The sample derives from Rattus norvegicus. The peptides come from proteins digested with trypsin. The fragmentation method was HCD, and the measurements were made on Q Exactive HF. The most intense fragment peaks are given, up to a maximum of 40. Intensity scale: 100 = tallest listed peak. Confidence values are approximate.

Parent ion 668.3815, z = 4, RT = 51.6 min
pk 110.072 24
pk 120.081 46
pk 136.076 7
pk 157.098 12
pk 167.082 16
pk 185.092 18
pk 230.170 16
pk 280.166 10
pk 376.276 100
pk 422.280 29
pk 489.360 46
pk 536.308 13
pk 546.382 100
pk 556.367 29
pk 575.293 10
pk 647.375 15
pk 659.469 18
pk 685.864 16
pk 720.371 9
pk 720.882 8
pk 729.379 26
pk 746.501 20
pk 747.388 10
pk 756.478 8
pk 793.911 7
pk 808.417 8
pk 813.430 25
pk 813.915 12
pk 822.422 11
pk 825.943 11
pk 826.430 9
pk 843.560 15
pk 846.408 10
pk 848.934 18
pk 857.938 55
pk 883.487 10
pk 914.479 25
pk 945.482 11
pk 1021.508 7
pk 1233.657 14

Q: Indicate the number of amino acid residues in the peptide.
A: Length: 20 residues.

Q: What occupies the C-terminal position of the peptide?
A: K, that is, lysine.

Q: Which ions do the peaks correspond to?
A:
  110.07 H immonium
  157.10 internal-PS-CO
  167.08 internal-PS-H2O
  185.09 internal-PS
  230.17 intact tag
  376.28 y1
  422.28 y6(2+)
  489.36 y2
  546.38 y3
  659.47 y4
  685.86 b10(2+)
  720.37 b11-H2O(2+)
  729.38 b11(2+)
  746.50 y5
  822.42 b12(2+)
  848.93 b13-H2O(2+)
  857.94 b13(2+)
  914.48 b14(2+)
  1021.51 b7
  1233.66 b9

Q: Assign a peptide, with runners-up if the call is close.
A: (tmt)-M(ox)LISSEDVLHSWAIPSLGLK(tmt) [0.99]

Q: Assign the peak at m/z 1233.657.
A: It is b9 at m/z 1233.657: the first 9 residues (MLISSEDVL), charge 1+.

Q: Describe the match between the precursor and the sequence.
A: Calculated m/z 668.3790 implies an error of +3.8 ppm.

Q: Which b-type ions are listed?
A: b7, b9, b10, b11, b12, b13 and b14.

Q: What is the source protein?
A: Cytochrome c oxidase subunit 2 (Mt-co2, Q5UAJ6), residues 152 to 171.